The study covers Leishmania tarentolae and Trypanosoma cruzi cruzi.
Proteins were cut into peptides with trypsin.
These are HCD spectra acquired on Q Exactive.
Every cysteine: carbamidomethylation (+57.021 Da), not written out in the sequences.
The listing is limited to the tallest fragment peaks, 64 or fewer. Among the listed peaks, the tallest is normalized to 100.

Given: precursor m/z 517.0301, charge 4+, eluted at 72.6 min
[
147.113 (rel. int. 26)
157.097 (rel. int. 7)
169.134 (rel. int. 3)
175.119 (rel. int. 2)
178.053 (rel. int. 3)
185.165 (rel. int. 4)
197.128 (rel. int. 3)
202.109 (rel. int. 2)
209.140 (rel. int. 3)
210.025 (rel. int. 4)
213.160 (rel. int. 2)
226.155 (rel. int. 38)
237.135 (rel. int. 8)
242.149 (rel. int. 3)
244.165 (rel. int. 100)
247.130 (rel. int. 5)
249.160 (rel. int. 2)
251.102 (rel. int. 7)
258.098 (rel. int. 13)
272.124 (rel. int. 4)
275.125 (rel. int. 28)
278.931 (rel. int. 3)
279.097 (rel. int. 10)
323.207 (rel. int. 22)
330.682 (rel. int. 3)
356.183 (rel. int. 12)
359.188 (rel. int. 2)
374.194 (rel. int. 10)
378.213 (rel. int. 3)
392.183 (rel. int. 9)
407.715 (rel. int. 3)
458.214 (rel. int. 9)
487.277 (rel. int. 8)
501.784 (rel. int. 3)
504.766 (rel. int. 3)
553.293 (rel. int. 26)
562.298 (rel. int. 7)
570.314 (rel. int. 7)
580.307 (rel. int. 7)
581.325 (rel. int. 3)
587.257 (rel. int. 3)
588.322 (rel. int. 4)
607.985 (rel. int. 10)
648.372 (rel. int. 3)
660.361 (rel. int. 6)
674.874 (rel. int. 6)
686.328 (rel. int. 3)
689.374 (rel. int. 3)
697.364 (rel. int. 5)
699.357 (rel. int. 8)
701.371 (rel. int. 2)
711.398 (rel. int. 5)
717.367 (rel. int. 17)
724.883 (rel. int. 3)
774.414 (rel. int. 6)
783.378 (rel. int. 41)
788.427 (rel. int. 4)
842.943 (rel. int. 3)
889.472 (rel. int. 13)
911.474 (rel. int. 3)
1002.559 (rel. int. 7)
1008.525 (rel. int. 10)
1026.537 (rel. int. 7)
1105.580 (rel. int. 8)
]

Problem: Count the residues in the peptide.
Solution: Length: 17 residues.

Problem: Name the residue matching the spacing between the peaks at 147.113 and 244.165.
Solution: The gap comes to 97.052. The residue that fits is proline (P), residue mass 97.053.

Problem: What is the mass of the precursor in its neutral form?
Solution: Computed: 2064.091 Da. Method: (m/z − 1.00728) × 4.

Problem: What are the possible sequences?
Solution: HHVLTEPPKPVEWRDPK [0.99]

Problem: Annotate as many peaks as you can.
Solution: y(1) (147.113), internal-PV-CO (169.134), internal-VL-CO (185.165), internal-PV (197.128), internal-HV-CO (209.140), internal-VL (213.160), y(2)-H2O (226.155), internal-HV (237.135), y(2) (244.165), a(2) (247.130), b(2) (275.125), internal-PPK (323.207), b(3)-H2O (356.183), b(3) (374.194), b(7)²⁺ (407.715), internal-WRD (458.214), b(4) (487.277), y(8)-H2O²⁺ (504.766), b(5)-H2O (570.314), internal-EWRD (587.257), b(5) (588.322), b(15)³⁺ (607.985), internal-PPKPVE (648.372), y(11)²⁺ (674.874), a(6) (689.374), b(6)-H2O (699.357), y(5) (701.371), b(6) (717.367), internal-PVEWRD (783.378), b(8) (911.474), y(8)-H2O (1008.525), y(8) (1026.537)

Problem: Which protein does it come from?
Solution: Chromosome passenger complex (CPC) protein INCENP N terminal (LtaPh_3539500, A0A640KUY9, Leishmania tarentolae), residues 26 to 42.

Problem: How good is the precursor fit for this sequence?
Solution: The mass error is +0.4 ppm, as the calculated m/z is 517.0299.

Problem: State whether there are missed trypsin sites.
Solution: It contains 1, located after R14.